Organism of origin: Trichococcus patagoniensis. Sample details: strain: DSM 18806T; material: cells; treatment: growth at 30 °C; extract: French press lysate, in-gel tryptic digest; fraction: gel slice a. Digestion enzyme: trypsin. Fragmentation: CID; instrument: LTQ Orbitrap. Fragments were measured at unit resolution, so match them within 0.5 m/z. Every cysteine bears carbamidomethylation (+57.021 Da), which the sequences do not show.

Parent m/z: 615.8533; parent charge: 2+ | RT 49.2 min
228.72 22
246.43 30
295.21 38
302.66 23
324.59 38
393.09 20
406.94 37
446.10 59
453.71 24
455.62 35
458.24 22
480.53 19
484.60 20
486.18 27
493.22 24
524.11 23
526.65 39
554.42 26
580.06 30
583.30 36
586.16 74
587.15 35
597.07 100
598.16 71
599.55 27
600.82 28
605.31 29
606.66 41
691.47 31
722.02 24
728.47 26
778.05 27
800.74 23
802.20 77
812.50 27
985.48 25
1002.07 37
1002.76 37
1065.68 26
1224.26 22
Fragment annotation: y(4) = 446.10 | y(8) = 802.20 | y(10) = 1002.76 | b(5) = 486.18 | b(10) = 985.48 | a(5) or y(9)++ = 458.24 | prec-H2O++ = 606.66
Best match: DLSIGDLASLVK
Certainty: confident
Modifications: none
Calculated mass: 1229.6867 Da
Precursor mass error: +4.3 ppm
Protein match: GDP-L-fucose synthase (fcl, A0A2T5IQ35)
Residues: 242-253